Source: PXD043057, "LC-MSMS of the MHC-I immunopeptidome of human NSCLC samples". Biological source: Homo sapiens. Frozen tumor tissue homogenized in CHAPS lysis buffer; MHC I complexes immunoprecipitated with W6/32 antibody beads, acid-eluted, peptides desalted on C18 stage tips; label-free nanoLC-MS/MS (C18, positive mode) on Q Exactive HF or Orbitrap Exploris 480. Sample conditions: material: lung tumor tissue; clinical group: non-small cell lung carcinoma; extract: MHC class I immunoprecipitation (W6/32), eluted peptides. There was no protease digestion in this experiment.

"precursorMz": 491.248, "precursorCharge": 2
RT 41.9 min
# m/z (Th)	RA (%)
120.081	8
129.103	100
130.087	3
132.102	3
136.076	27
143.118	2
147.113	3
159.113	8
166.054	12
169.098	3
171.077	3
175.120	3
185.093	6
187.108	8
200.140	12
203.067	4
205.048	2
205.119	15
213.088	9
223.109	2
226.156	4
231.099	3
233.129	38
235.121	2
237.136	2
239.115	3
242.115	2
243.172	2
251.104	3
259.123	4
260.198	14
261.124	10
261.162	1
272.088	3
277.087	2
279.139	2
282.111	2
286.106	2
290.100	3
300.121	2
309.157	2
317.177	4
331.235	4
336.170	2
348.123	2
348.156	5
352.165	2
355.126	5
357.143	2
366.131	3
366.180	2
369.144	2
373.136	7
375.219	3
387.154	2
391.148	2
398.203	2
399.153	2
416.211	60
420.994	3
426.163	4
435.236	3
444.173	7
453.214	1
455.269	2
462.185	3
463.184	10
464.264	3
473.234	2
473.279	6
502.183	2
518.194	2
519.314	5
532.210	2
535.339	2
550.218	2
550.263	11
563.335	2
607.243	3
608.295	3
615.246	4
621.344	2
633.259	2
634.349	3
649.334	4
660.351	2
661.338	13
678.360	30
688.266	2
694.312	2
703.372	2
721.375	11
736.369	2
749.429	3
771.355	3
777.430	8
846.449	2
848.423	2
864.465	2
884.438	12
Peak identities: 132.102 = y1 +L; 260.198 = y2 +K; 331.235 = y3 +A; 519.314 = y5 +ST; 634.349 = y6 +D; 721.375 = y7 +S; 884.438 = y8 +Y; 261.124 = b2 +PY; 348.156 = b3 +S; 463.184 = b4 +D; 550.218 = b5 +S; 243.172 = y2-NH3; 532.210 = b5-H2O; 633.259 = b6-H2O; 233.129 = a2; 272.088 = int(SDS-H2O); 290.100 = int(SDS); 348.123 = int(YSD-H2O); 366.131 = int(YSD); 391.148 = int(SDST); 136.076 = immonium Y
Top candidate: PYSDSTAKL (almost certain, 99%)
Mods: none
Explained intensity: 26%
Bonds covered: 8 of 8
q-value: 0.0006
Protein match: Prostate tumor-overexpressed gene 1 protein (PTOV1, Q86YD1)
Observed mass: 980.481 Da
Stretches of unproven order: none